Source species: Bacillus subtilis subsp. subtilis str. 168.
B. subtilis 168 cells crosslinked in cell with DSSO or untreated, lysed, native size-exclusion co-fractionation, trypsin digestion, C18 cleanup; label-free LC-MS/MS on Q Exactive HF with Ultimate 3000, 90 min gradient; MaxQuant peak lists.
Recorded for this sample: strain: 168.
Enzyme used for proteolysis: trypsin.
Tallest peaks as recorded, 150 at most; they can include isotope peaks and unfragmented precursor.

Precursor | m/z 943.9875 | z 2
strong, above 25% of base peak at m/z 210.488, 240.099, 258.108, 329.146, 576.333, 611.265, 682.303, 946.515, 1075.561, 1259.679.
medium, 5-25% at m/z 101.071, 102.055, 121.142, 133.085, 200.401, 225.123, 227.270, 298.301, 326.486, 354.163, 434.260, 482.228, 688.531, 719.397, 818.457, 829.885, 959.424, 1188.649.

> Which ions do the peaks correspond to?
434.260 y4, 576.333 y6 +AA, 719.397 y7 +E[+14.0157], 818.457 y8 +V, 946.515 y9 +Q, 1075.561 y10 +E, 1188.649 y11 +L, 1259.679 y12 +A, 225.123 b2-NH3, 354.163 b3-NH3, 482.228 b4-NH3, 611.265 b5-NH3, 682.303 b6-NH3, 101.071 a1, 240.099 EQ-H2O internal, 258.108 EQ internal, 329.146 QEA internal, 102.055 immonium E

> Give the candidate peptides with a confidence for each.
QLEQEALEQVE[+14.0157]AASSLK [90%]

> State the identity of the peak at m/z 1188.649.
The ion observed at m/z 1188.649 is y11. It represents the last 11 residues (LEQVEAASSLK), charge 1+.

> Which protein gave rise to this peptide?
Phenylalanine--tRNA ligase alpha subunit (pheS, P17921), residues 7 to 23.